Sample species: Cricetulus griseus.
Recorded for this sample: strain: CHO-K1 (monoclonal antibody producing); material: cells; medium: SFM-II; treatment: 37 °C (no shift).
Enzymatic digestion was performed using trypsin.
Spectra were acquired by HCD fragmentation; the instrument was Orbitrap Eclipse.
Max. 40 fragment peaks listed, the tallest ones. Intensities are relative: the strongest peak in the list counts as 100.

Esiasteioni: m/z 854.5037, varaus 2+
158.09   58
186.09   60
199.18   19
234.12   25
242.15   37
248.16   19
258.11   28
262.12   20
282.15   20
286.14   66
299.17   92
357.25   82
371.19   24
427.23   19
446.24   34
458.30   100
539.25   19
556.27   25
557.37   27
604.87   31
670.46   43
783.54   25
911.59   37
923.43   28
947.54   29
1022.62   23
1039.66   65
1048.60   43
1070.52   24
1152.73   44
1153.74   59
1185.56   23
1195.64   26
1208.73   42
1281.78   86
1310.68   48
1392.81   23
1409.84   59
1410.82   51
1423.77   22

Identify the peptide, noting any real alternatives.
1) NALQELQQIIVTPIK	0.99

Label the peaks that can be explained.
a2 158.09; b2 186.09; internal LQ 242.15; internal QE 258.11; b3-NH3 282.15; b3 299.17; y3 357.25; internal LQE 371.19; b4 427.23; y4 458.30; b5-NH3 539.25; b5 556.27; y5 557.37; y6 670.46; y7 783.54; y8 911.59; y9-NH3 1022.62; y9 1039.66; y10 1152.73; y10 isotope 1153.74; y11 1281.78; y12-NH3 1392.81; y12 1409.84

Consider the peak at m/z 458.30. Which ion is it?
m/z 458.30: y4, the last 4 residues (TPIK), charge 1+.

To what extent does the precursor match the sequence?
m/z (calc) = 854.5038; error = -0.1 ppm.

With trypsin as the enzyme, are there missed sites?
No missed cleavages.

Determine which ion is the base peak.
For m/z 458.30, the assignment is y4: the last 4 residues (TPIK), charge 1+.